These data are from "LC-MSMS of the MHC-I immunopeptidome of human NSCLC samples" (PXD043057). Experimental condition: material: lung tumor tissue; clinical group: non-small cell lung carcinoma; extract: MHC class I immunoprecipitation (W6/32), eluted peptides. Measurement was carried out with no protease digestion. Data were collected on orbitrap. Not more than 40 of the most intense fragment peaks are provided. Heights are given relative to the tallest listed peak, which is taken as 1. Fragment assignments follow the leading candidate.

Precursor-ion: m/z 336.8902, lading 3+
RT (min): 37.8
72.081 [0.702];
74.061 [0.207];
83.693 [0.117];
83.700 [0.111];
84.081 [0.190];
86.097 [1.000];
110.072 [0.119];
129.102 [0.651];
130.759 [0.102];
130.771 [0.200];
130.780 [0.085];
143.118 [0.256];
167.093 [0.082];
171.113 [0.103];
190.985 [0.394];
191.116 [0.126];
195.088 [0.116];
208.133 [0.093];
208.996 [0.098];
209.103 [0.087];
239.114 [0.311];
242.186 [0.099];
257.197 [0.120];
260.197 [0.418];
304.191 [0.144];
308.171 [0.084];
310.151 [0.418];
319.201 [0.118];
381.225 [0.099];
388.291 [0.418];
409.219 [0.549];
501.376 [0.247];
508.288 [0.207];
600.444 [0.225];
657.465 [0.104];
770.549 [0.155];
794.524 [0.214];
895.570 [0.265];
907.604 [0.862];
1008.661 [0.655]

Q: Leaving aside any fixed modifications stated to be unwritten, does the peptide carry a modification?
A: No, none.

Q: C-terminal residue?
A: L/I, that is, leucine or isoleucine.

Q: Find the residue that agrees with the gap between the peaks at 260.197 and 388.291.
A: Peak-to-peak difference 128.094; matches lysine (K), residue mass 128.095.

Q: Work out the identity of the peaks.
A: y(2) 260.20 | y(3) 388.29 | y(4) 501.38 | y(5) 600.44 | y(7) 770.55 | y(8) 907.60 | b(2) 239.11 | b(3) 310.15 | b(4) 409.22 | b(5) 508.29 | y(2)-18 242.19 | a(1) 74.06 | a(4) 381.23 | precursor 1008.66 | internal AV-28 143.12 | internal AV 171.11 | internal HA 209.10 | internal KK 257.20 | internal HAV 308.17 | imm V 72.08 | imm K-17 84.08 | imm L/I 86.10 | imm H 110.07

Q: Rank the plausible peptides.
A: THAVVIKKL
P(correct): 0.99
Lower-ranked matches: none

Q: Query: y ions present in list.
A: y2, y3, y4, y5, y7 and y8.